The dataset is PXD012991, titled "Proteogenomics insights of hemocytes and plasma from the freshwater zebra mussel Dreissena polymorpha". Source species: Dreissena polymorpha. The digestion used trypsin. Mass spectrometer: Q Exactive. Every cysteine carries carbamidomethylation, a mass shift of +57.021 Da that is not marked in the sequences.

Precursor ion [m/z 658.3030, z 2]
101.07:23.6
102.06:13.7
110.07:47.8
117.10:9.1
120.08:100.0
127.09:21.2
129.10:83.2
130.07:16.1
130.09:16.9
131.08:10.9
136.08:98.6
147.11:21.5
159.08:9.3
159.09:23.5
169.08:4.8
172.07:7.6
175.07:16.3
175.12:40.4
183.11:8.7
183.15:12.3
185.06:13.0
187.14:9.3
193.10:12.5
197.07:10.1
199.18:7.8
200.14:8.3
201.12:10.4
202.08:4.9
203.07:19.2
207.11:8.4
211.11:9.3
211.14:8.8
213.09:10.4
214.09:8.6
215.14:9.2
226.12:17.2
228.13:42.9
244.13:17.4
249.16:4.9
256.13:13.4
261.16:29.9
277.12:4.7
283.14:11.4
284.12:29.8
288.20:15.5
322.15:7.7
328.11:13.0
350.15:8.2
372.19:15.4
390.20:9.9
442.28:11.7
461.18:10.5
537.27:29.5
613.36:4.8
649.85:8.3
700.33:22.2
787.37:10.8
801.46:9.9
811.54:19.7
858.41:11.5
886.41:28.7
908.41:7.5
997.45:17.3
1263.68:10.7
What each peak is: 147.11 y1, 261.16 y2, 390.20 y3, 537.27 y4, 700.33 y5, 886.41 y6, 203.07 b2, 129.10 y1-H2O, 130.09 y1-NH3, 244.13 y2-NH3, 372.19 y3-H2O, 997.45 y7-NH3, 185.06 b2-H2O, 284.12 b3-H2O, 175.07 a2, 200.14 internal-VQ-CO, 228.13 internal-VQ, 277.12 internal-FE, 322.15 internal-WY-CO, 350.15 internal-WY, 101.07 immonium Q, 102.06 immonium E, 120.08 immonium F, 136.08 immonium Y, 159.09 immonium W
Possible peptides:
* DSVQWYFENK | 0.99
Mods: none
Monoisotopic mass: 1314.5881 Da
Error: +2.6 ppm
Intensity explained: 59%
Bonds covered: 7 of 9
Order taken from the database: D1-S2, V3-Q4